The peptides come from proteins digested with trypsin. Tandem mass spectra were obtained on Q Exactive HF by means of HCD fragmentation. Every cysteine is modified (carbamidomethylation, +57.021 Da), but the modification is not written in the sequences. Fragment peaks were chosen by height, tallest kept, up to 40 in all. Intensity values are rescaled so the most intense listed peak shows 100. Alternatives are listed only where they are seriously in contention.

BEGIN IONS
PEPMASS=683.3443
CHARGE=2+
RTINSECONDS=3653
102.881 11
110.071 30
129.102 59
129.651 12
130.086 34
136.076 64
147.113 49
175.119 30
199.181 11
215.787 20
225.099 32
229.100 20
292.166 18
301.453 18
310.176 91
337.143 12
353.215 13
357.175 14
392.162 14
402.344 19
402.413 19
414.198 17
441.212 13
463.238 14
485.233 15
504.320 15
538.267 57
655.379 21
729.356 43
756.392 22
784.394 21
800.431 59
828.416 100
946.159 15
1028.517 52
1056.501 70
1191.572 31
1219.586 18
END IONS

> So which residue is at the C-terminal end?
K (lysine).

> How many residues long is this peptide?
A total of 11 residues.

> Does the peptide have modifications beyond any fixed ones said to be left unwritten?
None.

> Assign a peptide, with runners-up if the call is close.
{"NLDRETVPMYK": "99%"}

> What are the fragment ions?
147.113 → y1
310.176 → y2
441.212 → y3
538.267 → y4
729.356 → b6
828.416 → b7
463.238 → b8^2+
1056.501 → b9
1219.586 → b10
129.102 → y1-H2O
130.086 → y1-NH3
292.166 → y2-H2O
1028.517 → a9
1191.572 → a10
229.100 → internal PM
392.162 → internal PMY
136.076 → imm Y

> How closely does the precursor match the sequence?
Since the calculated m/z is 683.3452, the error works out to -1.3 ppm.

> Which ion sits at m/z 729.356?
m/z 729.356: b6, the first 6 residues (NLDRET), charge 1+.

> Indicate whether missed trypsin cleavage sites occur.
Yes; the enzyme missed 1, after R4.